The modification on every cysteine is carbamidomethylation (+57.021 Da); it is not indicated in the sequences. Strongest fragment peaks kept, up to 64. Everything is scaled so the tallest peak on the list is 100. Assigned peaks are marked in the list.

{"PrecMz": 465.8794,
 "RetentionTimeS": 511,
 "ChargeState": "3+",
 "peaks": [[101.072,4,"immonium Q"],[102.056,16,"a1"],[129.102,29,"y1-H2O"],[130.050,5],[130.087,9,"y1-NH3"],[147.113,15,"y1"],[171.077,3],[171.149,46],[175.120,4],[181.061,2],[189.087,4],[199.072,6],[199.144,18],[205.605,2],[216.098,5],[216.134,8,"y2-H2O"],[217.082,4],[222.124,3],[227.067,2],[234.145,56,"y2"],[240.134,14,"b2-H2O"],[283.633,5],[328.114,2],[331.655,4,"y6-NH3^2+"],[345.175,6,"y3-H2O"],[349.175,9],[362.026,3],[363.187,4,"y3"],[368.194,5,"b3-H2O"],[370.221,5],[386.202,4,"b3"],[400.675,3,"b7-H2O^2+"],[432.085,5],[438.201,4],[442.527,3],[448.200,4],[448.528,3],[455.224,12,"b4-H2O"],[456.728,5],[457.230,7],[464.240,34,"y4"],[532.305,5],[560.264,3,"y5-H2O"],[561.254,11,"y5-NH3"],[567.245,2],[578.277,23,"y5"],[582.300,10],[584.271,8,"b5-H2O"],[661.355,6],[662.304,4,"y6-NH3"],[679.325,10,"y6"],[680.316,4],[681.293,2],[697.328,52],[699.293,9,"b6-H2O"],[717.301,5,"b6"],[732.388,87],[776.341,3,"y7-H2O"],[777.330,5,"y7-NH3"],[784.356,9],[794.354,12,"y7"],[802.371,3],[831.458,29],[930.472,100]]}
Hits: {"EKQSEDTNTESK": "confident, 99%"}
Molecular formula: C54H90N16O27 | Monoisotopic mass: 1394.6161 Da | Explained intensity: 40% | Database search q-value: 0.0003
Likely co-fragmented peptide: VVAEKQEK (2+, m/z 465.77): b2 199.144, y4 532.305, y5 661.355, y6 732.388, y7 831.458

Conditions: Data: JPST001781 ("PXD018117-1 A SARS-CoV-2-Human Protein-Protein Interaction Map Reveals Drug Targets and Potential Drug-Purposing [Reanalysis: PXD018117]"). Digestion of the proteins employed trypsin. Run on Q Exactive Plus.